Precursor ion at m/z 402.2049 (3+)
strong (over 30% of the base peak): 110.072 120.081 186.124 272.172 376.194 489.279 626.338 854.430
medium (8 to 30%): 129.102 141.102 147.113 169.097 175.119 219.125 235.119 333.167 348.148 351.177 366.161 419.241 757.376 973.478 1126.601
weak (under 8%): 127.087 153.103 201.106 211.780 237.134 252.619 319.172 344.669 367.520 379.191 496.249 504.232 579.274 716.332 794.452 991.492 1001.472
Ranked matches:
1) NVHPMHIGGSR (0.99)
Formula: C50H81N19O14S
Theoretical neutral mass: 1203.5931 Da
Mass error: -0.2 ppm
Matched intensity: 70%
Cleavages seen: 8 of 10
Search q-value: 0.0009
Protein: UPF0173 metal-dependent hydrolase YtkL (ytkL, Q795U4)
Residues: 84-94
Taxon: Bacillus subtilis
Peptide ends: one end was not made by the enzyme
Annotated peaks: H immonium (110.072) | y1 (175.119) | a2 (186.124) | internal HP (235.119) | internal VH (237.134) | y3 (319.172) | b3-H2O (333.167) | b3 (351.177) | internal HPM (366.161) | y4 (376.194) | y7++ (379.191) | y5 (489.279) | y9++ (496.249) | b5 (579.274) | y6 (626.338) | b6 (716.332) | y7 (757.376) | y8 (854.430) | y9-H2O (973.478) | y9 (991.492)

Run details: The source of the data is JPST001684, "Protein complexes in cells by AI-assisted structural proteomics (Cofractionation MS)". Species of origin: Bacillus subtilis subsp. subtilis str. 168. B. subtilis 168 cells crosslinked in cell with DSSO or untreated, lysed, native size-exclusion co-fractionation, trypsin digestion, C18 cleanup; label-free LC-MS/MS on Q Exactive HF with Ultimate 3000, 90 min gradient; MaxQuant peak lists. Recorded for this sample: strain: 168. Proteins were cut into peptides with trypsin.